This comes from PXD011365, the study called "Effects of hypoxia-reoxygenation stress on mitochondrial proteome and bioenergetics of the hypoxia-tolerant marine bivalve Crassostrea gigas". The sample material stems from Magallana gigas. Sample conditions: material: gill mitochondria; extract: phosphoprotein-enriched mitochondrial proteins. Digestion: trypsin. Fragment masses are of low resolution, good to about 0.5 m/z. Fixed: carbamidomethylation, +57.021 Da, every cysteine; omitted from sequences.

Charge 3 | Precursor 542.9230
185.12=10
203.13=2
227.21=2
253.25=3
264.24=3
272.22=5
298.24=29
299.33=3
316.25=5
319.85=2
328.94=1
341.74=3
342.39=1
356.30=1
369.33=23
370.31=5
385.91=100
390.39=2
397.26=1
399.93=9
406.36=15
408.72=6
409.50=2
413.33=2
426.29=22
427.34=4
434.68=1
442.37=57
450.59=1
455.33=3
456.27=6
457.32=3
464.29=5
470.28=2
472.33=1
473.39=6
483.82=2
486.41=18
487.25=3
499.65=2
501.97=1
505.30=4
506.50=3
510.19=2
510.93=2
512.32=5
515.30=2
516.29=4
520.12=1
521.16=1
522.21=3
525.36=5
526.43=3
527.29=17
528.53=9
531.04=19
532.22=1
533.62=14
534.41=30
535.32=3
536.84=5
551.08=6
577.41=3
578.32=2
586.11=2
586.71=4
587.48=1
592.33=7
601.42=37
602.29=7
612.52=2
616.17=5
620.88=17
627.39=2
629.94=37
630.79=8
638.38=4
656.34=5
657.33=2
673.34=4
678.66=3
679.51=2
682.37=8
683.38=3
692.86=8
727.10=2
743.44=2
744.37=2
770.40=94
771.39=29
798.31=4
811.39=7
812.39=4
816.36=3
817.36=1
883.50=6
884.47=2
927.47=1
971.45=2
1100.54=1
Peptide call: LRADPEECETGPPR [99%]
Calculated monoisotopic mass: 1625.7468 Da | Precursor error: +0.2 ppm | Bond coverage: 8 of 13 | Neutral mass: 1625.747 Da
Fragment ions:
185.12 y3^2
253.25 b2-17
264.24 y5^2
272.22 y2
341.74 b6^2
369.33 y3
370.31 y3+i
399.93 y7-18^2
406.36 b7^2
408.72 y7^2
426.29 y4
427.34 y4+i
456.27 b4
473.39 y8^2
486.41 b8^2
525.36 a5
527.29 y5
601.42 b10^2
620.88 b11-18^2
629.94 b11^2
638.38 y6-18
656.34 y6
657.33 y6+i
682.37 b6
683.38 b6+i
811.39 b7
812.39 b7+i
816.36 y7
817.36 y7+i